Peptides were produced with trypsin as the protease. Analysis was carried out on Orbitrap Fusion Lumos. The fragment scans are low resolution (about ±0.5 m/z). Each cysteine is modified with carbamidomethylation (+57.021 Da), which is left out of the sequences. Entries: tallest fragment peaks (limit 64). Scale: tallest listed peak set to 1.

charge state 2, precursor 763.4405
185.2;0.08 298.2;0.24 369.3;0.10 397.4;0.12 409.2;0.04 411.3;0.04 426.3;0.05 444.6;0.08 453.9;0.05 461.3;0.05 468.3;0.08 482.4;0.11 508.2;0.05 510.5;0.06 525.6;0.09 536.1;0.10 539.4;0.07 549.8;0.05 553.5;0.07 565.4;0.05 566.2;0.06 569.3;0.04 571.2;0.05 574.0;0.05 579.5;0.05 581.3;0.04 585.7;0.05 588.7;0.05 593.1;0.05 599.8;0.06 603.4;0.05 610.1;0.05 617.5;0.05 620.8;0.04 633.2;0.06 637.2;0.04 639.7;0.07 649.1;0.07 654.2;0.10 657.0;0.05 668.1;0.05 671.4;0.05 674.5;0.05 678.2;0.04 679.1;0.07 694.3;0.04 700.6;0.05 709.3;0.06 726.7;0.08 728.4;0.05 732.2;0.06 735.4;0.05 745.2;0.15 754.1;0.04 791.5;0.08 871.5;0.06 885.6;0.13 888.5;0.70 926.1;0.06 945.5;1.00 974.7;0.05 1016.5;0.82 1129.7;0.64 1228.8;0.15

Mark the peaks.
565.4: y4; 694.3: y5 +E; 791.5: y6 +P; 888.5: y7 +P; 945.5: y8 +G; 1016.5: y9 +A; 1129.7: y10 +L; 1228.8: y11 +V; 185.2: b2 +AL; 298.2: b3 +L; 397.4: b4 +V; 510.5: b5 +L; 581.3: b6 +A; 735.4: b8 +GP; 871.5: y7-NH3; 369.3: a4; 482.4: a5; 553.5: a6

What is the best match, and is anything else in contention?
#1 ALLVLAGPPEYLNR | 99%

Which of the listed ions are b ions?
b2, b3, b4, b5, b6 and b8.

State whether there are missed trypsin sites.
Missed sites: 0.

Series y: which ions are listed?
y4, y5, y6, y7, y8, y9, y10 and y11.